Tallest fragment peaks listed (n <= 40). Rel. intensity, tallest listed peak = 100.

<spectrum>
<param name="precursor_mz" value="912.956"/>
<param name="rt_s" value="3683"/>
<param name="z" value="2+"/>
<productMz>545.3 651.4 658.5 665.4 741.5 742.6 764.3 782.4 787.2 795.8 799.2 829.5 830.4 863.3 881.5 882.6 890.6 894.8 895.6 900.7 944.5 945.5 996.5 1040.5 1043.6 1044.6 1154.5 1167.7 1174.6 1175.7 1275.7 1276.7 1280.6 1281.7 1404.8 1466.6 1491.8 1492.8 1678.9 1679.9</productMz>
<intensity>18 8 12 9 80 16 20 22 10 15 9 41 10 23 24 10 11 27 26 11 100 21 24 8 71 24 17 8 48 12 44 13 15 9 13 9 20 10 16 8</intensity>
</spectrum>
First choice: YAVSETMVN[Deamidated]GNLGEIVK
ID confidence: 98%
Calculated mass: 1823.8975 Da; Taxon: Butyrivibrio fibrisolvens; Stretches of unproven order: Y1-V3, G10-N11, G13-E14, I15-V16
Annotated peaks: 545.3 y5, 658.5 y6, 829.5 y8, 944.5 y9, 1043.6 y10, 1174.6 y11, 1275.7 y12, 1404.8 y13, 1491.8 y14, 651.4 b6, 782.4 b7, 881.5 b8, 996.5 b9, 1280.6 b12, 1466.6 b14, 1678.9 b16, 764.3 b7-18, 830.4 y8+i, 882.6 b8+i, 945.5 y9+i, 1044.6 y10+i, 1175.7 y11+i, 1276.7 y12+i, 1281.7 b12+i, 1492.8 y14+i, 1679.9 b16+i

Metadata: Conditions of this sample: medium: YCFA medium. The enzyme used for digestion was trypsin. Which fragmentation method? CID. MS2 resolution: low (0.5 m/z tolerance).